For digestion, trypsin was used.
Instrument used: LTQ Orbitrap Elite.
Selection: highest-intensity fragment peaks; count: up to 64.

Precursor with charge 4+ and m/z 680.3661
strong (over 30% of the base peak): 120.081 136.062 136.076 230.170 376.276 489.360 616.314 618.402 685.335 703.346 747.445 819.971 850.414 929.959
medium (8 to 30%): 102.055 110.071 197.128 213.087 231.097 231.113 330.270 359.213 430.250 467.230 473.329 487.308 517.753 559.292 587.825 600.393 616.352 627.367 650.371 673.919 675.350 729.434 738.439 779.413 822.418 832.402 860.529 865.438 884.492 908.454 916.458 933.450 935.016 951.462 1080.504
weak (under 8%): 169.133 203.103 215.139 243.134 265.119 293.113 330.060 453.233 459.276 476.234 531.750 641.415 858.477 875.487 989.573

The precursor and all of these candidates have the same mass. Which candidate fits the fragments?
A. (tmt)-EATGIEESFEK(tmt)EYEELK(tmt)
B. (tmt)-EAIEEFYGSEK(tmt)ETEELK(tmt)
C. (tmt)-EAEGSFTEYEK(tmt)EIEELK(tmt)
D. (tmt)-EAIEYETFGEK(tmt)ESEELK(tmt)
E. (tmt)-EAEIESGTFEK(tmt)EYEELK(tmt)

The peptide is (tmt)-EAEGSFTEYEK(tmt)EIEELK(tmt) (C). Ion types: b and y; matched: 6 for A, 6 for B, 21 for C, 6 for D and 7 for E.

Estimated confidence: 0.99
Matched peaks: [(102.055, "E immonium"), (120.081, "F immonium"), (136.076, "Y immonium"), (203.103, "TE-CO internal"), (213.087, "TE-H2O internal"), (215.139, "EI-CO internal"), (230.170, "whole tag"), (231.097, "TE internal"), (243.134, "EI internal"), (265.119, "EY-CO internal"), (293.113, "EY internal"), (359.213, "b1"), (376.276, "y1"), (430.250, "b2"), (487.308, "EK(tmt) internal"), (489.360, "y2"), (559.292, "b3"), (600.393, "y3-H2O"), (616.314, "b4"), (616.352, "EK(tmt)E internal"), (618.402, "y3"), (650.371, "YEK(tmt) internal"), (673.919, "y7++"), (675.350, "a5"), (685.335, "b5-H2O"), (703.346, "b5"), (729.434, "y4-H2O"), (738.439, "y8++"), (747.445, "y4"), (779.413, "EYEK(tmt) internal"), (819.971, "y9++"), (822.418, "a6"), (832.402, "b6-H2O"), (850.414, "b6"), (860.529, "y5"), (865.438, "b11++"), (875.487, "y10-H2O++"), (884.492, "y10++"), (929.959, "b12++"), (933.450, "b7-H2O"), (935.016, "y11++"), (951.462, "b7"), (989.573, "y6"), (1080.504, "b8")]